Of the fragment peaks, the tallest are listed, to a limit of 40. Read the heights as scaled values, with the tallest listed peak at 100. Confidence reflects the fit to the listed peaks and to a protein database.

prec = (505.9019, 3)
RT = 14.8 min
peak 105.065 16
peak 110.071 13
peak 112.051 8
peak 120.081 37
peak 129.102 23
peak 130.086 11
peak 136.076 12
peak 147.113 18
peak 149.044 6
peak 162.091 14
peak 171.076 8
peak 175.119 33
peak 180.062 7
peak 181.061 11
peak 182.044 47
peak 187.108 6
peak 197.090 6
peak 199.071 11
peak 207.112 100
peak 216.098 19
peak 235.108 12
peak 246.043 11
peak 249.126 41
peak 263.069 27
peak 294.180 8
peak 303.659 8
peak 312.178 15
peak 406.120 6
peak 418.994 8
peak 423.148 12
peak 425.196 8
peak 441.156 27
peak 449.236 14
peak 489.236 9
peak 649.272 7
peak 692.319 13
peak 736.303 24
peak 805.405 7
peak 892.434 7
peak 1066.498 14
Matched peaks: y1 (175.119), y2 (312.178), y3 (449.236), y5 (692.319), y6 (805.405), y7 (892.434), y9 (1066.498), b2 (235.108), a2 (207.112), imm H (110.071), imm F (120.081)
Matches: {"SFSQSSSLNEHHR": 0.99}
Mods: none | Chemical formula: C62H94N22O23 | Share of listed intensity explained: 39% | Bonds covered: 8 of 12 | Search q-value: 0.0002 | Organism: Homo sapiens | Observed mass: 1514.684 Da

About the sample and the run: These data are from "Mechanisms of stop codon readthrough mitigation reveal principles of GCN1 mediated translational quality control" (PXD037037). Species in the dataset: Caenorhabditis elegans and Homo sapiens. Proteins were cut into peptides with trypsin. Mass spectrometer: Q Exactive HF. Fragmentation method: HCD.